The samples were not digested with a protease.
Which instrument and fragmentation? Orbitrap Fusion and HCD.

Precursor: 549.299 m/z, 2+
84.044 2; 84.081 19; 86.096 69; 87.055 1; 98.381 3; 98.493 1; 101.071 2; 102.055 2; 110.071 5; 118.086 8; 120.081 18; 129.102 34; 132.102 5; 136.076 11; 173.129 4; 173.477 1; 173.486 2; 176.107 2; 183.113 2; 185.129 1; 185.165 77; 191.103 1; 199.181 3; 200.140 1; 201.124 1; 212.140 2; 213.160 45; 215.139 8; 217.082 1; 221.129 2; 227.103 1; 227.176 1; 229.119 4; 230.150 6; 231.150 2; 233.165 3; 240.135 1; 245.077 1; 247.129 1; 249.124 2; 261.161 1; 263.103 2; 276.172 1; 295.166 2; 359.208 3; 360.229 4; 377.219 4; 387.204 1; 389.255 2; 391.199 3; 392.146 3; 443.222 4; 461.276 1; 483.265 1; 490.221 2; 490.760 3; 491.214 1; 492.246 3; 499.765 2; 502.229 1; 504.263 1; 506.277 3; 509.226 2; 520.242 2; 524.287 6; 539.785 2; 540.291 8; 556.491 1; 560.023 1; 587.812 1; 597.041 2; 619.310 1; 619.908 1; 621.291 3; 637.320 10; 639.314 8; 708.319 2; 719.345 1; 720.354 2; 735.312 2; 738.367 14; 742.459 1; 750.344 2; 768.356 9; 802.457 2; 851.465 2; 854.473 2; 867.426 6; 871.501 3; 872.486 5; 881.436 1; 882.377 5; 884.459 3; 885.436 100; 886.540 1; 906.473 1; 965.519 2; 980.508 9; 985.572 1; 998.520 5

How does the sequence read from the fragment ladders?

Precursor record: m/z 549.299 | charge 2+ | neutral mass 1096.583 Da.

y ladder (C-terminus first), start = water + proton (19.018):
y1 118.086: +99.068 = V
y2 247.129: +129.043 = E
y4 509.226: +262.097 = a gap that may be D + F, or M + M (this step gives no order)
y5 637.320: +128.094 = K
y6 738.367: +101.047 = T
y7 885.436: +147.069 = F
y8 998.520: +113.084 = L/I
Beyond the last y ion, up to the whole peptide (MH+): 99.07 = V

Beginning at a proton (1.007), read the b ions from the N-terminus:
b2 213.160: +212.153 = a gap that may be L/I + V (this step gives no order)
b3 360.229: +147.069 = F
b4 461.276: +101.047 = T
b ion 851.465: +390.189 = an unassigned stretch
b ion 980.508: +129.043 = E
MH+ minus water minus the last b ion: 99.07 = V

These steps get as far as VLFTK(262.097 Da)EV, leaving the gaps open. Leu and Ile weigh the same, so both are written L.

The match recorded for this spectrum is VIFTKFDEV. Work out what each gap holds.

262.097 = FD (calculated 262.095)
Total: 1096.580 Da calculated, 1096.583 Da from the precursor.

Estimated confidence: 0.99
Ion assignments: {"84.04": "Imm-E-H2O", "84.08": "Imm-K-NH3", "86.10": "Imm-L/I", "102.06": "Imm-E", "118.09": "y1", "120.08": "Imm-F", "185.17": "a2", "212.14": "internal TK-H2O", "213.16": "b2", "217.08": "internal DE-CO", "221.13": "internal FT-CO", "229.12": "y2-H2O", "230.15": "internal TK", "233.17": "internal IF-CO", "245.08": "internal DE", "247.13": "y2", "249.12": "internal FT", "261.16": "internal IF", "263.10": "internal FD", "276.17": "internal KF", "359.21": "internal FTK-H2O", "360.23": "b3", "377.22": "internal FTK", "391.20": "internal KFD", "392.15": "internal FDE", "443.22": "y7²⁺", "461.28": "b4", "490.76": "b8²⁺", "491.21": "y4-H2O", "492.25": "internal TKFD", "499.77": "y8²⁺", "509.23": "y4", "520.24": "internal KFDE", "524.29": "internal FTKF", "540.29": "p-H2O²⁺", "619.31": "y5-H2O", "637.32": "y5", "720.35": "y6-H2O", "738.37": "y6", "851.47": "b7", "867.43": "y7-H2O", "885.44": "y7", "980.51": "b8", "998.52": "y8"}